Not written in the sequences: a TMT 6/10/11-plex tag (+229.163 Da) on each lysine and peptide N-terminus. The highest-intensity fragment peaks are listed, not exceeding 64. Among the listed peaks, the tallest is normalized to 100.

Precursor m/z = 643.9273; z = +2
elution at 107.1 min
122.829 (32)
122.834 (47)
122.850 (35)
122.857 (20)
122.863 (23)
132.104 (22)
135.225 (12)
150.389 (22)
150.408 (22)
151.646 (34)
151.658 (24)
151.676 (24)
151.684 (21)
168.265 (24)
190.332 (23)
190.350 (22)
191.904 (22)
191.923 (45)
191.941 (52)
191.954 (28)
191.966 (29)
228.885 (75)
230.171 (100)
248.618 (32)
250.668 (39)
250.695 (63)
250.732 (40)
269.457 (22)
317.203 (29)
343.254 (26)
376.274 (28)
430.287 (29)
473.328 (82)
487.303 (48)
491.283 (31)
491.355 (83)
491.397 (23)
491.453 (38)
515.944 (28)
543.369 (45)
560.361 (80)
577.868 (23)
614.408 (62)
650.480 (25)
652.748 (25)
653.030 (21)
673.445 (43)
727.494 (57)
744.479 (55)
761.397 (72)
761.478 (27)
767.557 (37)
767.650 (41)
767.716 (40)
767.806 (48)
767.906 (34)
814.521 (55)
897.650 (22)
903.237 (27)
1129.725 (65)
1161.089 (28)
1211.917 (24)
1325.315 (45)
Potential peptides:
  SLLAISPK [near certain]
Mods: only the fixed ones
Formula: C54[13C]8H109N11[15N]2O15
Calculated mass: 1285.8375 Da
Error: +2.0 ppm
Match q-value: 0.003
Measured neutral mass: 1285.840 Da
Termini: one end was not made by the enzyme
Interpreted peaks:
ion	m/z
y1	376.274
y2	473.328
y3	560.361
y4	673.445
y5	744.479
b1	317.203
b2	430.287
b3	543.369
b4	614.408
b5	727.494
b6	814.521
tag ion	230.171

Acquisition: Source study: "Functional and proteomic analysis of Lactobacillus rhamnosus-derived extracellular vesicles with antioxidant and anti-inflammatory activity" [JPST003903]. This sample is of Lacticaseibacillus rhamnosus origin. Vesicles lysed in 8 M urea, reduced with DTT, alkylated with iodoacetamide, trypsin digested, C18 desalted, TMT 6-plex labelled and pooled; nano-LC on PepMap C18 50 cm, 180 min gradient, Orbitrap Exploris 480. The sample: strain: BS-Pro-8 (KCTC 15876BP); material: bacterial vesicles (extracellular vesicles and cell-derived vesicles, pooled); method: TMT 6-plex, nano-LC C18, Orbitrap Exploris 480; tmt channels: extracellular vesicles and cell-derived vesicles. enzyme=trypsin. How were the ions fragmented? By HCD.